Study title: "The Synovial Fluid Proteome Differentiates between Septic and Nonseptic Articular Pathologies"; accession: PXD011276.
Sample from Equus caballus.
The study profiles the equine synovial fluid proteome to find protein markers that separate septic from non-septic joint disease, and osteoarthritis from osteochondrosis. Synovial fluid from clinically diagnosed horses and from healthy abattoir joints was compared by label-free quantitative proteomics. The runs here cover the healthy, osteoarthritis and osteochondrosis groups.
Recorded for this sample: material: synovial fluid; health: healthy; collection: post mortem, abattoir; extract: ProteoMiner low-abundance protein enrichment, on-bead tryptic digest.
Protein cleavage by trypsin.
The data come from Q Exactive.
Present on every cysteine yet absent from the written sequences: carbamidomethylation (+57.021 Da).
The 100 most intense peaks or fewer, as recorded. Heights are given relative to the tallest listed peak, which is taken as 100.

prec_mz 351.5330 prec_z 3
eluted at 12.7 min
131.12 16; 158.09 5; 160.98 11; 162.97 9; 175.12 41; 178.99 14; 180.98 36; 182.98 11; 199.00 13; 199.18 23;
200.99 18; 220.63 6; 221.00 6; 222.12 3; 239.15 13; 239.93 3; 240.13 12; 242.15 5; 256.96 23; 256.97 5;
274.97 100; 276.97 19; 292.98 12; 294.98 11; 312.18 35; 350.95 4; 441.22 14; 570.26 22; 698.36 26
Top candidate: LLQKEEHR
Estimated confidence: 0.99
Modifications: none
Theoretical neutral mass: 1051.5774 Da
Error: -0.3 ppm
Explained intensity: 32%
Taxon: Equus caballus
Measured neutral mass: 1051.577 Da
Stretches of unproven order: L1-Q3
Annotated peaks:
  175.12 y1
  312.18 y2
  441.22 y3
  570.26 y4
  698.36 y5
  158.09 y1-NH3
  199.18 a2